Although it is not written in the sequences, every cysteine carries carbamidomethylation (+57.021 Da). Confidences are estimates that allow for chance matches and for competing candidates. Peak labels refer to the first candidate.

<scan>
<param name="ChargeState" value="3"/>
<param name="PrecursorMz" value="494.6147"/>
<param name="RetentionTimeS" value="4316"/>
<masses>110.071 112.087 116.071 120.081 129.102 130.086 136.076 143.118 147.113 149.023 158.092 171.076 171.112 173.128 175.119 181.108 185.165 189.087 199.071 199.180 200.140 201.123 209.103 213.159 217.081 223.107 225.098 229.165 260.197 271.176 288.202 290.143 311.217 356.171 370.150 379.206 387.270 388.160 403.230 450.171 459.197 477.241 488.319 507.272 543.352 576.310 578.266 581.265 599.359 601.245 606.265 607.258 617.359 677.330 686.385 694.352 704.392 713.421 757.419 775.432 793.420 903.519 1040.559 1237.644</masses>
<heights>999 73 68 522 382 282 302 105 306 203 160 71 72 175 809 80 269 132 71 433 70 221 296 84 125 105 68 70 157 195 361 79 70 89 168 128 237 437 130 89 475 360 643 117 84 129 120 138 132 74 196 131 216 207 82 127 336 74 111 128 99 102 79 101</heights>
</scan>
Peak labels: 110.071 -> H immonium | 199.180 -> a2 | 129.102 -> y1-18 | 147.113 -> y1 | 130.086 -> y1-17 | 260.197 -> y2 | 903.519 -> y8 | 1237.644 -> y11-18 | 1040.559 -> y9
Peptide: LIQSHNLSSELLK
Estimated confidence: 90%
Lower-ranked matches: none found
Monoisotopic mass: 1480.8249 Da
Error: -1.8 ppm
Matched intensity: 22%
Bonds covered: 4 of 12
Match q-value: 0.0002
Protein match: Putative alpha-actinin (A0A3Q0KE94)
Protein's organism: Schistosoma mansoni
Precursor neutral mass: 1480.822 Da
Likely interfering peptide: SYHAFVASETVIR/3 at m/z 493.92, with 175.119 -> y1 | 288.202 -> y2 | 387.270 -> y3 | 388.160 -> b3 | 459.197 -> b4 | 488.319 -> y4 | 606.265 -> b5 | 617.359 -> y5 | 704.392 -> y6 | 775.432 -> y7

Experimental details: This sample is of Schistosoma mansoni origin. The peptides come from proteins digested with trypsin.